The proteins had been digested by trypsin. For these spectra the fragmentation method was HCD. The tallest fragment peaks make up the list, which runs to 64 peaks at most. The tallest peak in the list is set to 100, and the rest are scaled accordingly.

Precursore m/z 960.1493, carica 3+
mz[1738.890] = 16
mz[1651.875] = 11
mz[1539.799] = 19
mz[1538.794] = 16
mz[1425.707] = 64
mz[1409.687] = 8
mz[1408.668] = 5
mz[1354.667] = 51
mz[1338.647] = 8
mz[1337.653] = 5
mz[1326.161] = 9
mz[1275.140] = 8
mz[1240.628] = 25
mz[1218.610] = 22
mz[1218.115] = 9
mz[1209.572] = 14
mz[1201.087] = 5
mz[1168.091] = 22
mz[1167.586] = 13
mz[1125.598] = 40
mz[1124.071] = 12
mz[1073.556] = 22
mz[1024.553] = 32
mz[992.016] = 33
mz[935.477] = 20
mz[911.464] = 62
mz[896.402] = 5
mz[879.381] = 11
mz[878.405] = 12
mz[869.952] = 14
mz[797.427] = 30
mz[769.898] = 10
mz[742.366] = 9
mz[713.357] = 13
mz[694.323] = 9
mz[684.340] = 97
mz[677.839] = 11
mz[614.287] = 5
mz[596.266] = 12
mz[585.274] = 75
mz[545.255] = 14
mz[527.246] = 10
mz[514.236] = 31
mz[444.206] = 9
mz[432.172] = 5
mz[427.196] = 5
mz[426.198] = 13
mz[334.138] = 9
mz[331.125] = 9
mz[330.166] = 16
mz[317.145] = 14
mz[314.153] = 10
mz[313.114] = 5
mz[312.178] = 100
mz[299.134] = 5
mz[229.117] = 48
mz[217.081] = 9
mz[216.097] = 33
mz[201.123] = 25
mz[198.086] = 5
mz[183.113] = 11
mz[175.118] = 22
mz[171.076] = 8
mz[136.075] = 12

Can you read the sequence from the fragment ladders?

The precursor at m/z 960.1493 with charge 3+ has a neutral mass of 2877.426 Da.

y series read C-terminus first; origin at water plus a proton (19.018):
y1 175.118: +156.100 = R
y2 312.178: +137.060 = H
y4 514.236: +202.058 = a gap that may be A + M, or D + S (this step gives no order)
y5 585.274: +71.038 = A
y6 684.340: +99.066 = V
y7 797.427: +113.087 = L/I
y8 911.464: +114.037 = N
y9 1024.553: +113.089 = L/I
y10 1125.598: +101.045 = T
y11 1240.628: +115.030 = D
y12 1354.667: +114.039 = N
y13 1425.707: +71.040 = A
y14 1538.794: +113.087 = L/I
y15 1651.875: +113.081 = L/I
y16 1738.890: +87.015 = S
End of the y ladder to MH+: 1139.54 = residues left unassigned

Starting from a proton (1.007), the b series reads from the N-terminus:
b2 229.117: +228.110 = a gap that may be D + L/I, or E + V, or M + P (this step gives no order)
b3 330.166: +101.049 = T
b4 444.206: +114.040 = N
b5 545.255: +101.049 = T
b ion 896.402: +351.147 = residues left unassigned

From b 896.402, y 1738.890 and the neutral mass: 244.15 = residues left unassigned

So far the sequence reads [228.110 Da]TNT[351.147 Da][244.15 Da]SLLANDTLNLVA[202.058 Da]HR, with masses in place of the unread parts. Any L could be I.

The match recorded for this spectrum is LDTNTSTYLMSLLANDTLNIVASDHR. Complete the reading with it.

Gap 228.110 -> LD (228.111)
Gap 351.147 -> STY (351.143)
Gap 244.15 -> LM (244.125)
Gap 202.058 -> SD (202.059)
The whole peptide comes to 2877.418 Da, against 2877.426 measured.

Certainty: secure
Peak labels:
136.08 immonium Y
175.12 y1
198.09 TN-H2O internal
201.12 a2
216.10 TN internal
217.08 DT internal
229.12 b2
299.13 TNT-H2O internal
312.18 y2
313.11 DTN-H2O internal
317.15 TNT internal
330.17 b3
331.13 DTN internal
426.20 b4-H2O
432.17 DTNT internal
444.21 b4
514.24 y4
527.25 b5-H2O
545.26 b5
585.27 y5
677.84 y12 2+
684.34 y6
713.36 y13 2+
769.90 y14 2+
797.43 y7
869.95 y16 2+
879.38 b8-NH3
896.40 b8
911.46 y8
935.48 y17 2+
992.02 y18 2+
1024.55 y9
1073.56 y19 2+
1124.07 y20 2+
1125.60 y10
1167.59 y21 2+
1168.09 y21 2+ isotope
1218.12 y22 2+
1218.61 y22 2+ isotope
1240.63 y11
1275.14 y23 2+
1337.65 y12-NH3
1354.67 y12
1408.67 y13-NH3
1425.71 y13
1538.79 y14
1539.80 y14 isotope
1651.88 y15
1738.89 y16